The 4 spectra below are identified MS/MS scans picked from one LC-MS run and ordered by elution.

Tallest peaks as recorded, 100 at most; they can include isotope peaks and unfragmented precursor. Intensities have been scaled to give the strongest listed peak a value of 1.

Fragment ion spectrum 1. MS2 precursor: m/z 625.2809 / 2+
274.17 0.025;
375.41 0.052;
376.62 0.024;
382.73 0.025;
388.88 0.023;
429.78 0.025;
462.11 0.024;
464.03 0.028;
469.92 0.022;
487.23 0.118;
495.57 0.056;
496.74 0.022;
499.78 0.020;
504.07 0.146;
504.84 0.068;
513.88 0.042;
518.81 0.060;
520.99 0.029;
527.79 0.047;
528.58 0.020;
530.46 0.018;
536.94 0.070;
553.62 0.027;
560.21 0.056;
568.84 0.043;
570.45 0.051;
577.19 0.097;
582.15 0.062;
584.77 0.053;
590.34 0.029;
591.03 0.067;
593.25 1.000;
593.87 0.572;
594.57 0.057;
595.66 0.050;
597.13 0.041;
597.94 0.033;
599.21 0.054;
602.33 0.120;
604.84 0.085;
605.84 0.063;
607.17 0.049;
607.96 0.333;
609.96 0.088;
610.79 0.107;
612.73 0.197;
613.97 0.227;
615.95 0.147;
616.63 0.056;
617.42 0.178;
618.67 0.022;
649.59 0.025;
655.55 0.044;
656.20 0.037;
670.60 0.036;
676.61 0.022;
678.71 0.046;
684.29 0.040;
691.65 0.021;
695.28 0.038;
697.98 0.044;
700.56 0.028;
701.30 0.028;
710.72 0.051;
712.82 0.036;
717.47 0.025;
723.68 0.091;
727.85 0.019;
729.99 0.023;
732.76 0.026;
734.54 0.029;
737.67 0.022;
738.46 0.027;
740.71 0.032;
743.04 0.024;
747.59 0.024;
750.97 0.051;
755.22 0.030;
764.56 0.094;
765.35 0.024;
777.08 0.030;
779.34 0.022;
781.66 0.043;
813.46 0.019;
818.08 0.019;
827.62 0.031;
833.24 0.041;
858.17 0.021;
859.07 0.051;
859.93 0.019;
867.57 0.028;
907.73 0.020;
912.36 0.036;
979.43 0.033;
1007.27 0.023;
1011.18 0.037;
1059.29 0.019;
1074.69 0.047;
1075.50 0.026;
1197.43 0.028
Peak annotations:
y5+	617.42
y6+	764.56
Peptide: (+42.01)-AENEM(+15.99)NKAER
ID confidence: good

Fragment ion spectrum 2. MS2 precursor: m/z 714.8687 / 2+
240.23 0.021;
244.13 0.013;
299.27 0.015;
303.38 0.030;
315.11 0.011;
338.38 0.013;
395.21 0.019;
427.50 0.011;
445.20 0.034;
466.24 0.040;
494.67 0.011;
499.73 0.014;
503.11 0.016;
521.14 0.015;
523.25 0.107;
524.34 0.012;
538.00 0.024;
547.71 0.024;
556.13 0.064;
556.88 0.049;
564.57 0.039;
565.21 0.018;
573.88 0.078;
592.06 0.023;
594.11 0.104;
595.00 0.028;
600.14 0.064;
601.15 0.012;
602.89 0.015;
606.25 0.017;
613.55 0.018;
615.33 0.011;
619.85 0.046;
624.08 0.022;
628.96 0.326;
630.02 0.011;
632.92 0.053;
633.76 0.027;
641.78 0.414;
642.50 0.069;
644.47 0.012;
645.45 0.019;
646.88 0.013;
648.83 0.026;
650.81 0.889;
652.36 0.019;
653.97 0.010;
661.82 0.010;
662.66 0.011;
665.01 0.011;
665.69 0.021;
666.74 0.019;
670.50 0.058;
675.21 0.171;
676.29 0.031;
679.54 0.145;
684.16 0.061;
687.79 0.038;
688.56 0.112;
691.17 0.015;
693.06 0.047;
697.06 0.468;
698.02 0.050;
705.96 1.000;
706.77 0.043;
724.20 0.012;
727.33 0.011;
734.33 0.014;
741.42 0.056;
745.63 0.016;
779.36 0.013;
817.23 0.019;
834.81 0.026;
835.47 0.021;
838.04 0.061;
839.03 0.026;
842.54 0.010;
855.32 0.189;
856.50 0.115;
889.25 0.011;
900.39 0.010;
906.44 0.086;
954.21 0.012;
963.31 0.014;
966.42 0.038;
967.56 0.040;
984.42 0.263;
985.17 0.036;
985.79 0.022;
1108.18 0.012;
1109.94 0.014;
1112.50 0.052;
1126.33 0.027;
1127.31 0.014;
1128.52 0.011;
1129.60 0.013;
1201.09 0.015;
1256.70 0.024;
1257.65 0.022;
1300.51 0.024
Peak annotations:
y3+	466.24
y4+	523.25
y5+	594.11
y6+	741.42
y7+	855.32
y8+	984.42
y9+	1112.50
y9++	556.88
y11+	1256.70
y11++	628.96
y12++	679.54
b5+	445.20
b7+	688.56
b8+	835.47
b9+	906.44
b11+	1126.33
b12++	641.78
y8-H2O+	966.42
b6-H2O+	556.13
precursor-H2O++	705.96
y4+ isotope	524.34
y5+ isotope	595.00
y7+ isotope	856.50
b11+ isotope	1127.31
y11+ isotope	1257.65
Peptide: ATGSKENFAGYRK
ID confidence: firm

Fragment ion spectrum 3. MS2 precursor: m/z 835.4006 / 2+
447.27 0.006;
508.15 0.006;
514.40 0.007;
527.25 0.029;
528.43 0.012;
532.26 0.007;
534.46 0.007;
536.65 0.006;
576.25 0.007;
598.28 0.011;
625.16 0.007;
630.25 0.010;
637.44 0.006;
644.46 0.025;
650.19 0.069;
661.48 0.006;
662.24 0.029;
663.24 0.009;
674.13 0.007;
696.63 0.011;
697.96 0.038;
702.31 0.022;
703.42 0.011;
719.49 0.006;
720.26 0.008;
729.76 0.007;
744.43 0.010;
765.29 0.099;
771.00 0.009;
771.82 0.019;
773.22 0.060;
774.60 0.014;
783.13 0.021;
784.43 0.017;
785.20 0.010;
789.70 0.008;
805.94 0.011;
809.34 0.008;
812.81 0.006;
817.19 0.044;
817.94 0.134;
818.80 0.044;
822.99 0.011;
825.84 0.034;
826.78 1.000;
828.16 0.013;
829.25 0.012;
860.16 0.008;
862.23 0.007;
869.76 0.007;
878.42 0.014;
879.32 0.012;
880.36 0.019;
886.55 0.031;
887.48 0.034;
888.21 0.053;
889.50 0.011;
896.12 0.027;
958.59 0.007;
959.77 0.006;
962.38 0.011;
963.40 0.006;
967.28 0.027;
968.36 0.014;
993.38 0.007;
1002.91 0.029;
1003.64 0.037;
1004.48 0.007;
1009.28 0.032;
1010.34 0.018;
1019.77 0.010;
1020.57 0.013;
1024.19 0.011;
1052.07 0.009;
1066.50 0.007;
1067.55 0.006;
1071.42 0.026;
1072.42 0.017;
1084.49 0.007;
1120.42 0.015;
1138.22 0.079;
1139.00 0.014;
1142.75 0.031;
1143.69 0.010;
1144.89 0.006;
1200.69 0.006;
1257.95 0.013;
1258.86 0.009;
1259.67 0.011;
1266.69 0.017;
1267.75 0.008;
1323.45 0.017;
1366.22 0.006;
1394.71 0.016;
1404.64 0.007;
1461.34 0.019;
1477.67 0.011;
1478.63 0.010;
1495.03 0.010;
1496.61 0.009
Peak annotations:
y5+	650.19
y6+	765.29
y8+	1009.28
y9+	1138.22
y11++	662.24
y12++	697.96
b7-NH3+	773.22
b8-NH3+	888.21
y8+ isotope	1010.34
Peptide: QFAGKEEDDNTFLR
ID confidence: firm

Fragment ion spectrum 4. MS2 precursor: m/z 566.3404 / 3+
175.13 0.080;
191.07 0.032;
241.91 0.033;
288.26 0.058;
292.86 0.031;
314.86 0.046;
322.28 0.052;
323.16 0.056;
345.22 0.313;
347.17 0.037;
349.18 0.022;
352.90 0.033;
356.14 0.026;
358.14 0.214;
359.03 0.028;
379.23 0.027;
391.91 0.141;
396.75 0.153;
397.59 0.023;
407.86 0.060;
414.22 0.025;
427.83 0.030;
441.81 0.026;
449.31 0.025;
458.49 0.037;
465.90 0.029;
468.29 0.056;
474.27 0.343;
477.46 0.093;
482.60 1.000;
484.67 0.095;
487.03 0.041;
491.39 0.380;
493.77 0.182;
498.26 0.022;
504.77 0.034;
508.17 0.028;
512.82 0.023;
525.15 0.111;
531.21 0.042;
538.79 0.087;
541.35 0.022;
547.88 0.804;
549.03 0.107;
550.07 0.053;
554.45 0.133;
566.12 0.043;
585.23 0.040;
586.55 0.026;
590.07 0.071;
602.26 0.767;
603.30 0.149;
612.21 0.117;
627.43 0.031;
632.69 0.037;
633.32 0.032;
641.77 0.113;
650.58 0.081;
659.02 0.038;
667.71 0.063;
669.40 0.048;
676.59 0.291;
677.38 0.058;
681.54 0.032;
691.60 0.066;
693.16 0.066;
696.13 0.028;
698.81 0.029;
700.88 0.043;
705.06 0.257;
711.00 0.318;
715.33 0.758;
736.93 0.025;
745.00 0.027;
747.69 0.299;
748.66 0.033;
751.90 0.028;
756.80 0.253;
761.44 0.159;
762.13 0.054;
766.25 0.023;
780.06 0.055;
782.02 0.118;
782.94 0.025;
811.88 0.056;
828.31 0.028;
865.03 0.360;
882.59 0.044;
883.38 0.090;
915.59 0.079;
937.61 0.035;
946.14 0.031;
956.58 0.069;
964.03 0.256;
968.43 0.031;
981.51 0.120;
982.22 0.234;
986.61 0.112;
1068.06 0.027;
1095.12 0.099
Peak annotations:
y1+	175.13
y3+	345.22
y4+	474.27
y5+	602.26
y6+	715.33
y6++	358.14
y9+	986.61
y9++	493.77
y12++	650.58
y14++	756.80
b5+	525.15
b8++	391.91
b9+	883.38
b10++	491.39
b13++	676.59
y9-H2O++	484.67
y12-H2O++	641.77
b10-H2O++	482.60
b6+ or b12++	612.21
y5+ isotope	603.30
Peptide: LALVQSVATVLQEGLR
ID confidence: firm

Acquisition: Sample: Trichococcus patagoniensis. The sample: strain: DSM 18806T; material: cells; treatment: growth at 0 °C; extract: French press lysate, in-gel tryptic digest; fraction: gel slice b. Proteolysis was carried out with trypsin. The instrument was LTQ Orbitrap, and the fragmentation method was CID. Fragment m/z values are accurate only to about 0.5.